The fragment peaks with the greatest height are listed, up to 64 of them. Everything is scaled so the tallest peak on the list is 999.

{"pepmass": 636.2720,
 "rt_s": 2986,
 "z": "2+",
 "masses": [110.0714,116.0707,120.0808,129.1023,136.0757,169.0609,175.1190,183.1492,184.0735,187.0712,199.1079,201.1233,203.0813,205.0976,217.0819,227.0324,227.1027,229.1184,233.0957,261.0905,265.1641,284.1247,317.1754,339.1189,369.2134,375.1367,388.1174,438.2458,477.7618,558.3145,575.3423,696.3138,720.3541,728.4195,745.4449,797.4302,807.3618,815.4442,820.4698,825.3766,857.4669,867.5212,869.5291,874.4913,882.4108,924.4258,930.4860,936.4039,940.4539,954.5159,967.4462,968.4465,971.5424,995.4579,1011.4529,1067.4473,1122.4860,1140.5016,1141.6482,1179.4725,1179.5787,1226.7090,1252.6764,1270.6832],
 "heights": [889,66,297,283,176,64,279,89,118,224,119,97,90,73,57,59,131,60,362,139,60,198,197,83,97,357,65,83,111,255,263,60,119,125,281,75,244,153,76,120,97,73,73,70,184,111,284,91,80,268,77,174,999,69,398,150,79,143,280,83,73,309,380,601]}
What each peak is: y1 205.0976, y5 696.3138, y7 882.4108, y8 1011.4529, y9 1140.5016, b2 261.0905, b9 1067.4473, y9-H2O 1122.4860, a2 233.0957, imm(Y) 136.0757
Top candidate: MEESVRGYDW
Match confidence: 90%
Competing matches: none
Modifications: none
Formula: C55H78N14O19S
Calculated mass: 1270.5288 Da
Precursor mass error: +0.5 ppm
Intensity explained: 15%
Backbone bonds with an ion: 5 of 9
From protein: Carbohydrate sulfotransferase 12 (CHST12, Q9NRB3)
Neutral mass: 1270.529 Da
Order taken from the database: S4-V5, R6-D9

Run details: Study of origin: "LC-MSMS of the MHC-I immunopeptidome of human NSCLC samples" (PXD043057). Sample source (organism): Homo sapiens. Sample conditions: material: lung tumor tissue; clinical group: non-small cell lung carcinoma; extract: MHC class I immunoprecipitation (W6/32), eluted peptides. No protease was used to prepare these peptides. MS instrument: orbitrap.